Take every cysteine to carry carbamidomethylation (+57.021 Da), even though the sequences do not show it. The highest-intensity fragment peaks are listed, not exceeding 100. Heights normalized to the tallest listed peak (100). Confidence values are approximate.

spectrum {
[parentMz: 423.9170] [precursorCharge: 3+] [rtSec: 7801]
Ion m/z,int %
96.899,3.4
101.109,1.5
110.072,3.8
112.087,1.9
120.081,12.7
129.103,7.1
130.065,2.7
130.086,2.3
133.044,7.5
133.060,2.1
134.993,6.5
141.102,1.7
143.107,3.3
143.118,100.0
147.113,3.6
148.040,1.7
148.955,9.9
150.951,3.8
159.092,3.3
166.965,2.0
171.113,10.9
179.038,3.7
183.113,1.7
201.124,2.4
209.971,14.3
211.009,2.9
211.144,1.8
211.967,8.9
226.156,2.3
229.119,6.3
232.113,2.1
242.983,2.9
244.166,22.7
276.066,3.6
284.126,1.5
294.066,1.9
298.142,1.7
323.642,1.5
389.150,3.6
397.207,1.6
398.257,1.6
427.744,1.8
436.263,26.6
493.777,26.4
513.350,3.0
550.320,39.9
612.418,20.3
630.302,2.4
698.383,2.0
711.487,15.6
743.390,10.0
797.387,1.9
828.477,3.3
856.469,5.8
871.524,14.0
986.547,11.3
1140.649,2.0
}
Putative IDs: {"GIIDCVVRIPK": "99%"}
Chemical formula: C56H100N16O15S; Observed mass: 1268.729 Da; Order taken from the database: G1-I2, R8-I9
Matched peaks:
| m/z | ion |
|---|---|
| 143.118 | a2 |
| 550.320 | y9++ |
| 436.263 | y7++ |
| 493.777 | y8++ |
| 244.166 | y2 |
| 612.418 | y5 |
| 711.487 | y6 |
| 871.524 | y7 |
| 986.547 | y8 |
| 171.113 | b2 |
| 133.044 | immonium C(cam) |
| 129.103 | y1-H2O |
| 229.119 | int. ID |
| 276.066 | int. DC |
| 147.113 | y1 |
| 389.150 | int. IDC |
| 513.350 | y4 |
| 201.124 | int. ID-CO |
| 130.086 | y1-NH3 |
| 226.156 | y2-H2O |
| 112.087 | immonium R-NH3 |
| 427.744 | y7-NH3++ |
| 211.144 | int. IP |
| 101.109 | immonium K |

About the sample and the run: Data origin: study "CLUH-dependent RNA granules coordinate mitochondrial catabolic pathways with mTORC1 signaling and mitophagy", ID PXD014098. Species of origin: Mus musculus. Proteins extracted in 4% SDS, acetone precipitated, reduced/alkylated, LysC/trypsin digested, SDB-RPS StageTip desalted; Easy nLC 1000 with 50 cm C18 column, 240 min gradient, Q Exactive Plus DDA top10 HCD; MaxQuant LFQ. The sample: material: primary hepatocytes; genotype: liver-specific Cluh knockout. Enzyme used for proteolysis: trypsin. The peptide ions were fragmented by HCD.